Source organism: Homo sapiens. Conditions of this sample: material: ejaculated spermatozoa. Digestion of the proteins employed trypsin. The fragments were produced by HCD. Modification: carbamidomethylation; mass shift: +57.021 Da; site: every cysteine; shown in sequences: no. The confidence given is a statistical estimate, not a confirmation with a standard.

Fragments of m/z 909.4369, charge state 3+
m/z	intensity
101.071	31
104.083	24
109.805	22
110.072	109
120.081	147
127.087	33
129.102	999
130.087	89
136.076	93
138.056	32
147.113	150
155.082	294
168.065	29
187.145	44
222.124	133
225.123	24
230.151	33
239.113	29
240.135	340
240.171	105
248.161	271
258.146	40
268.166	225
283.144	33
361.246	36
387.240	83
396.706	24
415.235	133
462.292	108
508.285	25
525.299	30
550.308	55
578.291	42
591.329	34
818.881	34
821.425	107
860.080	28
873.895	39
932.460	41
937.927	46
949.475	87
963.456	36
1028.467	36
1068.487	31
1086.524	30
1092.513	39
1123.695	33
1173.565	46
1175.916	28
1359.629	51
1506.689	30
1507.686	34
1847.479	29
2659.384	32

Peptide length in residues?
It contains 23 residues.

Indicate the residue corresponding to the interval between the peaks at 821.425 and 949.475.
It works out to 128.050, which fits glutamine (Q) (residue mass 128.059).

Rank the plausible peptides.
EKPGIFYQQEFADSHQTEETLTK
Confidence: 99%

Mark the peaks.
ion	m/z
y1	147.113
y2	248.161
y3	361.246
y4	462.292
y5	591.329
y7	821.425
y8	949.475
y9	1086.524
y10	1173.565
y12	1359.629
y13	1506.689
b2	258.146
b5	525.299
b18++	1068.487
y1-H2O	129.102
y1-NH3	130.087
y8-NH3	932.460
y10-H2O++	578.291
y15-NH3++	873.895
y16-NH3++	937.927
y18-H2O++	1092.513
b2-H2O	240.135
b5-NH3	508.285
a2	230.151
internal PG-CO	127.087
internal PG	155.082
internal PGI	268.166
internal PGIF	415.235
imm(Q)	101.071
imm(H)	110.072
imm(F)	120.081
imm(Y)	136.076
y13 isotope	1507.686

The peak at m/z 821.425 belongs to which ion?
Ion y7 is the peak at m/z 821.425: the last 7 residues (TEETLTK), charge 1+.